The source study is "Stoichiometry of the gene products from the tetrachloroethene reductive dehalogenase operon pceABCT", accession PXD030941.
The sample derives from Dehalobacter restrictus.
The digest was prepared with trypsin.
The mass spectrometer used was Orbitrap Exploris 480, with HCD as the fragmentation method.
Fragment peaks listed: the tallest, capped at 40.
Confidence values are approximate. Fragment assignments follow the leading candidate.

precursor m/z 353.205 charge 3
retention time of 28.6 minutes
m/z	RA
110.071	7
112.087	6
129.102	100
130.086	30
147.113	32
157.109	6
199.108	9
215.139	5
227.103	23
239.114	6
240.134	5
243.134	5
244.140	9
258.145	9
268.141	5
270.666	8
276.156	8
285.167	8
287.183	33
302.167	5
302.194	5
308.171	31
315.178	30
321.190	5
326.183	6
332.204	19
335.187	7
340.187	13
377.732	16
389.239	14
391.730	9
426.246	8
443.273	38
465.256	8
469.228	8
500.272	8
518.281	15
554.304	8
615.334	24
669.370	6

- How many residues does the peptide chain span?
  9 amino acid residues.

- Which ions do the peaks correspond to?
  Imm-R-NH3 (112.09), y1-H2O (129.10), y1-NH3 (130.09), y1 (147.11), internal PE-CO (199.11), internal EL-CO (215.14), internal PE (227.10), internal EL (243.13), b2 (244.14), y2-H2O (258.15), b5^2 (270.67), y2 (276.16), a3 (287.18), y5^2 (308.17), b3 (315.18), b6-H2O^2 (326.18), b6^2 (335.19), internal PEL (340.19), y3 (389.24), b7^2 (391.73), b4-NH3 (426.25), b4 (443.27), internal PELE (469.23), y4-H2O (500.27), y4 (518.28), y5 (615.33), b6 (669.37)

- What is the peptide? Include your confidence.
  1. RSAKPELEK - secure, 99%